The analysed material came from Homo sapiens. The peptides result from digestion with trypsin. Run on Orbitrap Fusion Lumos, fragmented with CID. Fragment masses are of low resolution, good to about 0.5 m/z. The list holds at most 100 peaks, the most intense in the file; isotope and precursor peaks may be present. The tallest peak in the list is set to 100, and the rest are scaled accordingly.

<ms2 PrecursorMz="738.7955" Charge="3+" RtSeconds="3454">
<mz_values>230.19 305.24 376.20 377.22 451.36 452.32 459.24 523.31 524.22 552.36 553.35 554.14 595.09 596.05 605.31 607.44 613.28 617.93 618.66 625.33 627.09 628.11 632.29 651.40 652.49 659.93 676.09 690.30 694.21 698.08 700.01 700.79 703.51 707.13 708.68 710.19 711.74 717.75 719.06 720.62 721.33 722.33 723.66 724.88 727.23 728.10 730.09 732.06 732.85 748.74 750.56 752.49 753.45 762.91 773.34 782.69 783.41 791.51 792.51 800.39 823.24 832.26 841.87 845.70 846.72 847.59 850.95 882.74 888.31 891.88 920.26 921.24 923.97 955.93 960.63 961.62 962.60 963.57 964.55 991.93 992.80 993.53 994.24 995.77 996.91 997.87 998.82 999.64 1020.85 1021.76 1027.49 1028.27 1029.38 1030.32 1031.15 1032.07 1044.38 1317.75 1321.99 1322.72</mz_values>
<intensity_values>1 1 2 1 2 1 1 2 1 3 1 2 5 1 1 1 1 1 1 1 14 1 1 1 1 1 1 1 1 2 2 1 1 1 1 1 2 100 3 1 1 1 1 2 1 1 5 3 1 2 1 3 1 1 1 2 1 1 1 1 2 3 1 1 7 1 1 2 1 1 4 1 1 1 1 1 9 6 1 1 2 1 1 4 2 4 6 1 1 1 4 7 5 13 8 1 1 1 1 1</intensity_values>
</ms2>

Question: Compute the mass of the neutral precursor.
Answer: 2213.365 Da = 3 × (m/z − 1.00728).

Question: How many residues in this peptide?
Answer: 12 amino acid residues.

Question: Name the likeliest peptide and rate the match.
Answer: (+304.21)-AM(+15.99)PVTK(+304.21)PITVTK(+304.21)
How sure: confident, 99%
Other contenders: n/a

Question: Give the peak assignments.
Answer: 376.20 b1, 377.22 b1 isotope, 523.31 b2, 524.22 b2 isotope, 552.36 y2, 553.35 y2 isotope, 627.09 b6++, 698.08 y7++, 732.06 b8++, 752.49 y4, 753.45 y4 isotope, 832.26 b10++, 846.72 y10++, 920.26 y11++, 962.60 y6, 963.57 y6 isotope

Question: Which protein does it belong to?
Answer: Zinc finger protein 512B (ZNF512B, Q96KM6), residues 251 to 262.

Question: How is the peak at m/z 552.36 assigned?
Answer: mz=552.36; ion=y2; description=the last 2 residues (TK), charge 1+

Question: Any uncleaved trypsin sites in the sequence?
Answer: It has none.

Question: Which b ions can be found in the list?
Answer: b1, b2, b6, b8 and b10.